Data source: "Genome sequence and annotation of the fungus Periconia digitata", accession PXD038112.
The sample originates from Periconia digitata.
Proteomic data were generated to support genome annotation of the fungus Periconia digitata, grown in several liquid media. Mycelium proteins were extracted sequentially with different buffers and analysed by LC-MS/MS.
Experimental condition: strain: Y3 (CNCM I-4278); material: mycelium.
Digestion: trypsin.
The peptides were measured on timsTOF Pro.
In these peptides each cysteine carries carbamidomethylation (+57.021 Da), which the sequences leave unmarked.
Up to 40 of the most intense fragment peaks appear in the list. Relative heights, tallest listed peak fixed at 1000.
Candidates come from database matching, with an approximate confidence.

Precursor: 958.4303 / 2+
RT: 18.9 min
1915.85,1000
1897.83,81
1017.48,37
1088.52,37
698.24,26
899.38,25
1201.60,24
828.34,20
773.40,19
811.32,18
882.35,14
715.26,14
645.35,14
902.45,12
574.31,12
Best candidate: GGNDGNAELADEQAGDAIAK (90%)
Mods: none
Formula: C76H122N24O34
Explained intensity: 94%
Bonds covered: 7 of 19
From protein: Hyaluronan/mRNA-binding protein domain-containing protein (PDIGIT_LOCUS6114, A0A9W4XIP1)
Protein's organism: Periconia digitata
Cleavage: one end was not made by the enzyme
Peak assignments:
y6 574.31
y7 645.35
y8 773.40
y9 902.45
y10 1017.48
y11 1088.52
y12 1201.60
b8 715.26
b9 828.34
b10 899.38
b8-NH3 698.24
b9-NH3 811.32
b10-NH3 882.35
p 1915.85